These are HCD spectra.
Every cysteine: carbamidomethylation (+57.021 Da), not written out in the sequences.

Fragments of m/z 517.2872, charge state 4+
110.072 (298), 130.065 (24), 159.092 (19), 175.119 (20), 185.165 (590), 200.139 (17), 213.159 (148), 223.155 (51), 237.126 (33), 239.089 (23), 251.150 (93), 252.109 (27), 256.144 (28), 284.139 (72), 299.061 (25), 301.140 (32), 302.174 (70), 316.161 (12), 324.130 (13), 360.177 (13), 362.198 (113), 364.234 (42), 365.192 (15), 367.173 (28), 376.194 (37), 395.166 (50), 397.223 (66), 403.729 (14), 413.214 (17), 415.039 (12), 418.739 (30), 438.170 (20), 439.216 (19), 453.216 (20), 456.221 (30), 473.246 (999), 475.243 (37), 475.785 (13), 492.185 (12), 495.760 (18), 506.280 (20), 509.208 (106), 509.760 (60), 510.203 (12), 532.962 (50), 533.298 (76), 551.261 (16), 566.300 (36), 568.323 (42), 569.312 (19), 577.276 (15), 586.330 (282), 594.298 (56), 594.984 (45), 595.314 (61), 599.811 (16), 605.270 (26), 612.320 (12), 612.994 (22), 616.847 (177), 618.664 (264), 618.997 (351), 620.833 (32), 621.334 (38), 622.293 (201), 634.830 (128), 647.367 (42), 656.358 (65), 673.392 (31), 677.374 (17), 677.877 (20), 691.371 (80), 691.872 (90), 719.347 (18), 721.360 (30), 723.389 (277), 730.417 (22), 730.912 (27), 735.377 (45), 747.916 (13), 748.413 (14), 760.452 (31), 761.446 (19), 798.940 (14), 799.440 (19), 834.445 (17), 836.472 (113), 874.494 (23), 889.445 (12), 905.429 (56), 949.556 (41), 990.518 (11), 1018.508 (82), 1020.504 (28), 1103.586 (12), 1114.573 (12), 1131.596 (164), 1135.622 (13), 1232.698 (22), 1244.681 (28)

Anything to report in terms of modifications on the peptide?
Modifications to report: none.

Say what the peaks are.
110.07: imm(H) | 159.09: imm(W) | 175.12: y1 | 185.17: a2 | 213.16: b2 | 223.16: int(LH-CO) | 237.13: y5^2 | 251.15: int(LH) | 252.11: int(HN) | 256.14: int(PW-CO) | 284.14: int(PW) | 324.13: int(GEH) | 362.20: y7^2 | 364.23: int(LLH) | 365.19: int(HNI) | 376.19: y4 | 395.17: int(AGEH) | 397.22: int(IPW) | 418.74: y8^2 | 438.17: int(GEHN) | 456.22: y5-NH3 | 473.25: y5 | 532.96: y14^3 | 533.30: y14^3 iso1 | 568.32: y10^2 | 586.33: y6 | 594.98: y16^3 | 595.31: y16^3 iso1 | 616.85: y11^2 | 618.66: y17^3 | 619.00: y17^3 iso1 | 647.37: int(PWLLH) | 656.36: y18^3 | 673.39: y12^2 | 721.36: b7 | 723.39: y7 | 730.42: y13^2 | 760.45: int(PWLLHL) | 798.94: y14^2 | 799.44: y14^2 iso1 | 834.45: b8 | 836.47: y8 | 949.56: y9 | 1232.70: y11

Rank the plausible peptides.
VIAGEHNIPWLLHLPGSGR
ID confidence: very strong, 99%
Other possibilities: n/a

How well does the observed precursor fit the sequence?
theoretical_mz=517.2878; error=-1.2 ppm.

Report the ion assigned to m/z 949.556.
The ion y9 accounts for m/z 949.556: the last 9 residues (LLHLPGSGR), charge 1+.

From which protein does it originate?
Gamma-glutamylaminecyclotransferase (GGACT, Q9BVM4), residues 43 to 61.

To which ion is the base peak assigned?
m/z 473.246 = y5; the last 5 residues (PGSGR), charge 1+.